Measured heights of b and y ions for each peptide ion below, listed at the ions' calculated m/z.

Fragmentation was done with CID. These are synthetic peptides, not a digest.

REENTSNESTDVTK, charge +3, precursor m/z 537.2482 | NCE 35
m/z = 248.160; height = 1500; ion = y2
m/z = 282.155; height = 400; ion = y5(2+)
m/z = 286.151; height = 200; ion = b2
m/z = 315.646; height = 1801; ion = b5(2+)
m/z = 325.671; height = 300; ion = y6(2+)
m/z = 347.229; height = 400; ion = y3
m/z = 359.162; height = 2300; ion = b6(2+)
m/z = 390.193; height = 400; ion = y7(2+)
m/z = 415.194; height = 600; ion = b3
m/z = 416.183; height = 1100; ion = b7(2+)
m/z = 447.214; height = 5498; ion = y8(2+)
m/z = 462.256; height = 2000; ion = y4
m/z = 480.704; height = 9399; ion = b8(2+)
m/z = 490.730; height = 1801; ion = y9(2+)
m/z = 524.221; height = 2400; ion = b9(2+)
m/z = 529.237; height = 6099; ion = b4
m/z = 541.254; height = 100; ion = y10(2+)
m/z = 563.304; height = 3501; ion = y5
m/z = 574.744; height = 200; ion = b10(2+)
m/z = 598.276; height = 400; ion = y11(2+)
m/z = 630.284; height = 2400; ion = b5
m/z = 632.258; height = 800; ion = b11(2+)
m/z = 650.336; height = 10000; ion = y6
m/z = 662.797; height = 300; ion = y12(2+)
m/z = 681.792; height = 1801; ion = b12(2+)
m/z = 717.316; height = 4199; ion = b6
m/z = 727.318; height = 100; ion = y13(2+)
m/z = 732.316; height = 3000; ion = b13(2+)
m/z = 779.378; height = 3701; ion = y7
m/z = 831.359; height = 700; ion = b7
m/z = 893.421; height = 6001; ion = y8
m/z = 980.453; height = 300; ion = y9

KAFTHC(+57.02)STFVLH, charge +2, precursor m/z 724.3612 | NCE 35
m/z = 269.161; height = 1400; ion = y2
m/z = 347.208; height = 200; ion = b3
m/z = 368.229; height = 600; ion = y3
m/z = 448.255; height = 300; ion = b4
m/z = 500.737; height = 400; ion = y8(2+)
m/z = 515.298; height = 400; ion = y4
m/z = 540.750; height = 800; ion = b9(2+)
m/z = 551.261; height = 400; ion = y9(2+)
m/z = 585.314; height = 1100; ion = b5
m/z = 590.284; height = 2900; ion = b10(2+)
m/z = 616.345; height = 400; ion = y5
m/z = 624.795; height = 2000; ion = y10(2+)
m/z = 646.826; height = 3101; ion = b11(2+)
m/z = 660.314; height = 3999; ion = y11(2+)
m/z = 703.377; height = 1000; ion = y6
m/z = 745.345; height = 500; ion = b6
m/z = 832.377; height = 300; ion = b7
m/z = 863.408; height = 1600; ion = y7
m/z = 933.425; height = 500; ion = b8
m/z = 1000.467; height = 1700; ion = y8
m/z = 1080.493; height = 1300; ion = b9
m/z = 1101.515; height = 900; ion = y9
m/z = 1179.562; height = 4399; ion = b10
m/z = 1248.583; height = 400; ion = y10
m/z = 1292.646; height = 10000; ion = b11
m/z = 1319.620; height = 200; ion = y11

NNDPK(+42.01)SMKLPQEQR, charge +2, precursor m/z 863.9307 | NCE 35
m/z = 303.178; height = 500; ion = y2
m/z = 344.120; height = 100; ion = b3
m/z = 432.220; height = 200; ion = y3
m/z = 441.173; height = 100; ion = b4
m/z = 560.279; height = 200; ion = y4
m/z = 611.278; height = 200; ion = b5
m/z = 643.848; height = 100; ion = y10(2+)
m/z = 648.324; height = 200; ion = b11(2+)
m/z = 657.331; height = 6401; ion = y5
m/z = 692.374; height = 10000; ion = y11(2+)
m/z = 698.310; height = 300; ion = b6
m/z = 712.846; height = 100; ion = b12(2+)
m/z = 749.888; height = 1000; ion = y12(2+)
m/z = 770.416; height = 2400; ion = y6
m/z = 776.875; height = 100; ion = b13(2+)
m/z = 806.909; height = 500; ion = y13(2+)
m/z = 829.351; height = 800; ion = b7
m/z = 898.510; height = 1000; ion = y7
m/z = 957.446; height = 300; ion = b8
m/z = 1029.551; height = 500; ion = y8
m/z = 1070.530; height = 2600; ion = b9
m/z = 1116.583; height = 1000; ion = y9
m/z = 1286.688; height = 100; ion = y10
m/z = 1383.741; height = 400; ion = y11
m/z = 1424.684; height = 500; ion = b12
m/z = 1552.742; height = 200; ion = b13

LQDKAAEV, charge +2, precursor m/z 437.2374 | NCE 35
m/z = 242.150; height = 3701; ion = b2
m/z = 243.140; height = 400; ion = b4(2+)
m/z = 247.129; height = 400; ion = y2
m/z = 314.177; height = 300; ion = b6(2+)
m/z = 318.166; height = 200; ion = y3
m/z = 357.177; height = 500; ion = b3
m/z = 378.698; height = 4900; ion = b7(2+)
m/z = 380.695; height = 1100; ion = y7(2+)
m/z = 389.203; height = 500; ion = y4
m/z = 485.272; height = 300; ion = b4
m/z = 517.298; height = 500; ion = y5
m/z = 556.309; height = 400; ion = b5
m/z = 627.346; height = 2000; ion = b6
m/z = 632.325; height = 10000; ion = y6
m/z = 756.389; height = 5200; ion = b7
m/z = 760.384; height = 800; ion = y7

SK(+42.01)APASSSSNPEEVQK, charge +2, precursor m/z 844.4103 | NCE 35
m/z = 258.145; height = 700; ion = b2
m/z = 275.171; height = 300; ion = y2
m/z = 329.182; height = 3701; ion = b3
m/z = 374.240; height = 700; ion = y3
m/z = 497.272; height = 500; ion = b5
m/z = 503.282; height = 600; ion = y4
m/z = 584.304; height = 400; ion = b6
m/z = 631.797; height = 300; ion = y12(2+)
m/z = 632.325; height = 200; ion = y5
m/z = 671.336; height = 1000; ion = b7
m/z = 680.323; height = 4399; ion = y13(2+)
m/z = 707.328; height = 300; ion = b14(2+)
m/z = 715.842; height = 5400; ion = y14(2+)
m/z = 729.378; height = 4399; ion = y6
m/z = 758.368; height = 400; ion = b8
m/z = 771.358; height = 100; ion = b15(2+)
m/z = 800.894; height = 100; ion = y15(2+)
m/z = 930.453; height = 1000; ion = y8
m/z = 959.443; height = 2300; ion = b10
m/z = 1017.485; height = 1600; ion = y9
m/z = 1104.517; height = 1801; ion = y10
m/z = 1185.538; height = 300; ion = b12
m/z = 1191.549; height = 1899; ion = y11
m/z = 1262.586; height = 200; ion = y12
m/z = 1314.581; height = 1000; ion = b13
m/z = 1359.639; height = 10000; ion = y13
m/z = 1413.649; height = 1000; ion = b14
m/z = 1430.676; height = 2300; ion = y14
m/z = 1541.708; height = 700; ion = b15

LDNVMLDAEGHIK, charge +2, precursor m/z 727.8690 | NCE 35
m/z = 229.118; height = 100; ion = b2
m/z = 260.197; height = 400; ion = y2
m/z = 343.161; height = 1300; ion = b3
m/z = 397.256; height = 1200; ion = y3
m/z = 441.738; height = 300; ion = y8(2+)
m/z = 442.230; height = 1200; ion = b4
m/z = 454.277; height = 2100; ion = y4
m/z = 507.258; height = 300; ion = y9(2+)
m/z = 556.792; height = 1000; ion = y10(2+)
m/z = 573.270; height = 1801; ion = b5
m/z = 583.320; height = 1400; ion = y5
m/z = 598.274; height = 300; ion = b11(2+)
m/z = 613.814; height = 3201; ion = y11(2+)
m/z = 654.357; height = 3301; ion = y6
m/z = 671.327; height = 1400; ion = y12(2+)
m/z = 686.354; height = 1400; ion = b6
m/z = 769.384; height = 6001; ion = y7
m/z = 801.381; height = 800; ion = b7
m/z = 872.418; height = 500; ion = b8
m/z = 882.468; height = 6899; ion = y8
m/z = 1001.461; height = 500; ion = b9
m/z = 1013.508; height = 10000; ion = y9
m/z = 1058.482; height = 100; ion = b10
m/z = 1112.577; height = 700; ion = y10
m/z = 1195.541; height = 1000; ion = b11
m/z = 1226.620; height = 300; ion = y11
m/z = 1308.625; height = 1300; ion = b12

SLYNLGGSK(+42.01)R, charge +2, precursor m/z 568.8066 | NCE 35
m/z = 175.119; height = 100; ion = y1
m/z = 201.123; height = 400; ion = b2
m/z = 345.224; height = 400; ion = y2
m/z = 364.187; height = 600; ion = b3
m/z = 432.257; height = 700; ion = y3
m/z = 468.749; height = 3899; ion = y8(2+)
m/z = 478.230; height = 700; ion = b4
m/z = 489.278; height = 2000; ion = y4
m/z = 546.299; height = 10000; ion = y5
m/z = 591.314; height = 2900; ion = b5
m/z = 648.335; height = 600; ion = b6
m/z = 659.383; height = 1700; ion = y6
m/z = 705.357; height = 100; ion = b7
m/z = 773.426; height = 2200; ion = y7
m/z = 792.389; height = 100; ion = b8
m/z = 936.490; height = 1500; ion = y8
m/z = 962.494; height = 200; ion = b9